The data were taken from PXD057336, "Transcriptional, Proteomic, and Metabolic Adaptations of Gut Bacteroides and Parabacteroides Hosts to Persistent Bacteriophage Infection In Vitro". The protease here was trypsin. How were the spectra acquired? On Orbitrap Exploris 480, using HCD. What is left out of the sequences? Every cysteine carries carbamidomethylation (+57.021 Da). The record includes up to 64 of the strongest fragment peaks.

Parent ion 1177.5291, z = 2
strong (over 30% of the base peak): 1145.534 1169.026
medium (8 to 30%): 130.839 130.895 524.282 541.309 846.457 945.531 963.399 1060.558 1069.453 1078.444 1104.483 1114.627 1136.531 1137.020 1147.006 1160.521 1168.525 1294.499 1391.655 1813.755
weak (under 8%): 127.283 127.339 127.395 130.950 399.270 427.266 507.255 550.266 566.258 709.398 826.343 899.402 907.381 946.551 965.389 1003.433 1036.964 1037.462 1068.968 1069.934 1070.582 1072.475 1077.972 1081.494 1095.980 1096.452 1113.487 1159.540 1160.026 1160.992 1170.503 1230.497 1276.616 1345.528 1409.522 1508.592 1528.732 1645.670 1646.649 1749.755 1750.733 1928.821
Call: KANINPAHVDSEDHM[Oxidation]ESNMAK
Confidence in the match: probable, 85%
Alternatives: KANINPAHVDSEDHMESNM[Oxidation]AK (unlikely, 10%)
The doubt is over which residue is modified.
Chemical formula: C95H152N30O36S2; Monoisotopic mass: 2353.0427 Da; Precursor error: +0.4 ppm; Protein match: Elongation factor Ts (tsf, A0A415MTS2); Position in protein: 225-245; Species: Bacteroides intestinalis; Neutral mass: 2353.044 Da; Residues the ladder does not order: N3-I4, P6-A7, S11-E12, M15-E16, S17-N18
Interpreted peaks for the first candidate: 1145.534 = precursor-64^2, 1169.026 = precursor-17^2, 1168.525 = precursor-18^2, 963.399 = y8, 1391.655 = b13, 1060.558 = b10, 524.282 = b5-17, 1069.453 = y19-17^2, 541.309 = b5, 1104.483 = b20^2, 945.531 = b9, 846.457 = b8, 1813.755 = y16, 1294.499 = y11, 1078.444 = y9, 709.398 = b7, 1113.487 = y20^2, 899.402 = y8-64, 1068.968 = b19^2, 1409.522 = y12, 427.266 = b4, 1749.755 = y16-64, 1508.592 = y13, 1077.972 = y19^2, 550.266 = y5, 1645.670 = y14, 1003.433 = b18^2, 1528.732 = b14, 826.343 = y7, 1230.497 = y11-64, 1276.616 = b12, 1345.528 = y12-64, 399.270 = a4, 1095.980 = b20-17^2, 907.381 = y16^2